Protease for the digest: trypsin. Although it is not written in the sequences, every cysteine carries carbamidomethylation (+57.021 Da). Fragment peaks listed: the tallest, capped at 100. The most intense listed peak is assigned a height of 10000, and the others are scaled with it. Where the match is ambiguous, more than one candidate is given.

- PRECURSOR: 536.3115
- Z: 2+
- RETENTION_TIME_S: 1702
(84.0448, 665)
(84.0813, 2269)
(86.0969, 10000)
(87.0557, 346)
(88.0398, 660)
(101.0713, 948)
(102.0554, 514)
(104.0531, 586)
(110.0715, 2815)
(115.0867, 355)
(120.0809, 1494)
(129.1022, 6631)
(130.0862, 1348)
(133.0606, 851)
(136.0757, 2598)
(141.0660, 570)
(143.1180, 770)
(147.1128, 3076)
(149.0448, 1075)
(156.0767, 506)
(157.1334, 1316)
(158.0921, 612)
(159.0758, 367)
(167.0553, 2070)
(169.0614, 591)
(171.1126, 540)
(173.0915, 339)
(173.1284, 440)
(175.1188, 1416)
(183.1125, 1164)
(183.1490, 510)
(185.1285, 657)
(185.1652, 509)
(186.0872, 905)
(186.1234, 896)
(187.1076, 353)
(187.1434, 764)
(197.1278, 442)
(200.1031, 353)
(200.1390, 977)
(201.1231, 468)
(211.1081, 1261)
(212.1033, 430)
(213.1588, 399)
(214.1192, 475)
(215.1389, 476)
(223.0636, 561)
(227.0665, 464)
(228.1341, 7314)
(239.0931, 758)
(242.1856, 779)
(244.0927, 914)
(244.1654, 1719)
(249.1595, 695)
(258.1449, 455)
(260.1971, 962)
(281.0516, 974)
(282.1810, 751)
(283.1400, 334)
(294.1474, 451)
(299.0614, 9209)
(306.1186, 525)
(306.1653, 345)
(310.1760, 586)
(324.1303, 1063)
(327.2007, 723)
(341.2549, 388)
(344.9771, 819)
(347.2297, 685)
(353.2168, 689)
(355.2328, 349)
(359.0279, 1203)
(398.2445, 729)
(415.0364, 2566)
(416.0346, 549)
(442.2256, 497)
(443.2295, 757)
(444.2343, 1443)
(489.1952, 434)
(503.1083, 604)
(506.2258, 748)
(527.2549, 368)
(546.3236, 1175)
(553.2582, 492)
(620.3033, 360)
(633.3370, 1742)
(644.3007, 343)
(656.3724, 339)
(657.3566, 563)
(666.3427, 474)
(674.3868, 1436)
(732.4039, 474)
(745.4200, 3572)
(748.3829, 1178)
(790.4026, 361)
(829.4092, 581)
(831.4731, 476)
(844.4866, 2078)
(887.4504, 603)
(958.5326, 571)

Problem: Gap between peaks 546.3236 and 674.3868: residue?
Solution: For a gap of 128.0632, the match is glutamine (Q), with residue mass 128.0586.

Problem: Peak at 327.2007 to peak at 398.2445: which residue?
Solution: Peak-to-peak difference 71.0438; matches alanine (A), residue mass 71.0371.

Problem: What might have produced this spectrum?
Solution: LNVAQAQSLK
Match confidence: firm, 99%

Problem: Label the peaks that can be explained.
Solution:
* 147.1128 = y1
* 260.1971 = y2
* 347.2297 = y3
* 546.3236 = y5
* 674.3868 = y6
* 745.4200 = y7
* 844.4866 = y8
* 958.5326 = y9
* 228.1341 = b2
* 327.2007 = b3
* 398.2445 = b4
* 129.1022 = y1-H2O
* 130.0862 = y1-NH3
* 242.1856 = y2-H2O
* 656.3724 = y6-H2O
* 657.3566 = y6-NH3
* 211.1081 = b2-NH3
* 310.1760 = b3-NH3
* 200.1390 = a2
* 84.0448 = immonium Q-NH3
* 84.0813 = immonium K-NH3
* 86.0969 = immonium L/I
* 87.0557 = immonium N
* 101.0713 = immonium Q

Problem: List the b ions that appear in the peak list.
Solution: b2, b3 and b4.

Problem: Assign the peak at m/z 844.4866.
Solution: Ion: y8. m/z: 844.4866. Corresponds to the last 8 residues (VAQAQSLK), charge 1+.